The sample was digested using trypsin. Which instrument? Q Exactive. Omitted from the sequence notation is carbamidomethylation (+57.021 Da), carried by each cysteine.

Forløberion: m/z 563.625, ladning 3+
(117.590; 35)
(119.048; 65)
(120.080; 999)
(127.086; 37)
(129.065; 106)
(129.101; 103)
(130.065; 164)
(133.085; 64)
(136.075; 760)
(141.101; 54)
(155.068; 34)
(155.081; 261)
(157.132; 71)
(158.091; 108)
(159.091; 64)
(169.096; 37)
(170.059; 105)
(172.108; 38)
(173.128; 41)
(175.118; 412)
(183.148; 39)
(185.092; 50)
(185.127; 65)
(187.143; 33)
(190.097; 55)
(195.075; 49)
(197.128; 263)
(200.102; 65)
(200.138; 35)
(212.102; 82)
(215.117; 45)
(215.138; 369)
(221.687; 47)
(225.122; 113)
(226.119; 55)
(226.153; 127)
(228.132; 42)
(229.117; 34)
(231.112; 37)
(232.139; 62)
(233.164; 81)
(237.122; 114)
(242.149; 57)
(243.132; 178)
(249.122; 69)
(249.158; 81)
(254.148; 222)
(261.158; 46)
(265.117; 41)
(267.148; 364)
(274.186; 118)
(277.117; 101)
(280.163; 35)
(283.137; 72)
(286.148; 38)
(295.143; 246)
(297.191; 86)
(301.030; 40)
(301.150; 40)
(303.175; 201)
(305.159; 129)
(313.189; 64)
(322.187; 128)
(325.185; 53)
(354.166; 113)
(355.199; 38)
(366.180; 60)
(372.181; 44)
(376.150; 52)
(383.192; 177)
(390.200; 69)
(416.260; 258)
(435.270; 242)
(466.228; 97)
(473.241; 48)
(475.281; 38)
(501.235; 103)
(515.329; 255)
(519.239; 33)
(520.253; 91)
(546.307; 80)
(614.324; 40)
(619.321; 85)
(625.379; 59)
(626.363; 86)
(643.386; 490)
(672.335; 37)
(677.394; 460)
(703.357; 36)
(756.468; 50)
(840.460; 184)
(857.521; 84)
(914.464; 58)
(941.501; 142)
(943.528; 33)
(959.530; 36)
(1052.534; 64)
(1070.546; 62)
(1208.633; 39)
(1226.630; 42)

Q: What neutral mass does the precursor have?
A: (m/z − 1.00728) × 3 = 1687.853 Da.

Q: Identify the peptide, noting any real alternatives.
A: FFAPGVETYIELFR (prob. 0.99)

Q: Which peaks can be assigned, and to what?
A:
120.080: imm F
127.086: int PG-CO
136.075: imm Y
141.101: int AP-CO
155.081: int PG
158.091: y1-NH3
169.096: int AP
175.118: y1
215.138: int IE-CO
225.122: int IE-H2O
226.119: int APG
229.117: int VE
233.164: int LF-CO
237.122: int TY-CO
243.132: int IE
254.148: int PGV
261.158: int LF
265.117: int TY
267.148: a2
295.143: b2
305.159: y2-NH3
322.187: y2
325.185: int APGV
366.180: b3
383.192: int PGVE
390.200: int ELF
435.270: y3
520.253: b5
546.307: y4-H2O
619.321: b6
677.394: y5
840.460: y6
941.501: y7
1052.534: y8-H2O
1070.546: y8
1208.633: y10-H2O
1226.630: y10

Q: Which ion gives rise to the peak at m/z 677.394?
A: m/z 677.394 represents y5, namely the last 5 residues (IELFR), charge 1+.

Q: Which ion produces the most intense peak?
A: The peak at m/z 120.080 belongs to imm F, i.e. the immonium ion of phenylalanine.

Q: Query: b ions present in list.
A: b2, b3, b5 and b6.

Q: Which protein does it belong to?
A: Glycosyltransferase 2-like domain-containing protein (NITMOv2_3506, A0A0K2GG16), residues 146 to 159.